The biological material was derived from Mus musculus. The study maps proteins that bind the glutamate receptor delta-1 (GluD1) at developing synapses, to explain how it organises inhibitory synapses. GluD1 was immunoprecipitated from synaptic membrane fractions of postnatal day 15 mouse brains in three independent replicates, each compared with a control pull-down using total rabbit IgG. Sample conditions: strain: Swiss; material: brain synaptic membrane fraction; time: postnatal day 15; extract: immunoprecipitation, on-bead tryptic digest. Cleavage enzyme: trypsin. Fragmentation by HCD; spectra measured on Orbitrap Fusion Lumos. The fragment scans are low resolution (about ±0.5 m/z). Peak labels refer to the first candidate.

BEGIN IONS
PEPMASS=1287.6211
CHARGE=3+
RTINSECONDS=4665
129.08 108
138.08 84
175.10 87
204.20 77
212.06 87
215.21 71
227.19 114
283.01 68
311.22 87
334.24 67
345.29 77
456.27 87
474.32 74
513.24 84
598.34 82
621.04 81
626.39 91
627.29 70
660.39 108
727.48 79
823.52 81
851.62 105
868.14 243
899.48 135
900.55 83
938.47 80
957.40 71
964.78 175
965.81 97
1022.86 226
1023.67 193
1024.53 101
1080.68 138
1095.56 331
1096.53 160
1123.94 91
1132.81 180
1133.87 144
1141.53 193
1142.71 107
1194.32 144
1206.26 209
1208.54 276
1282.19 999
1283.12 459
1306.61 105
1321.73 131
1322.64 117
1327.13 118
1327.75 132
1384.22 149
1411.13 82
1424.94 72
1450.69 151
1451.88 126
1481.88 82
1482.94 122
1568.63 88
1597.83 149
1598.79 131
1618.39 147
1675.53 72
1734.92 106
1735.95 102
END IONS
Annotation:
mz,ion
175.10,y1
345.29,y3
474.32,y4
660.39,y6
1095.56,y10
1208.54,y11
1321.73,y12
1450.69,y13
1597.83,y14
1734.92,y15
868.14,y15^2+
1022.86,y18^2+
1194.32,y22^2+
1424.94,y26^2+
1481.88,y27^2+
1618.39,y30^2+
456.27,b5
513.24,b6
626.39,b7
727.48,b8
899.48,b10
1141.53,b12
957.40,b20^2+
1132.81,b23^2+
1206.26,b24^2+
1327.13,b26^2+
598.34,a7
823.52,b17^2+ or y7
900.55,b10 isotope
1096.53,y10 isotope
1142.71,b12 isotope
1322.64,y12 isotope
1451.88,y13 isotope
1598.79,y14 isotope
1735.95,y15 isotope
Peptide: KGGVNGLTGDLEFGENGGNPNVHFEILGTNYGEELGR
Confidence: confident
PTMs: none | Elemental formula: C167H254N48O58 | Explained intensity: 52% | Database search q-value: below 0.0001 | Taxon: Mus musculus | Measured neutral mass: 3859.841 Da | Stretches of unproven order: K1-N5, G9-D10, F13-E15, N16-N19, N21-V22, G28-Y31, G32-E33, L35-G36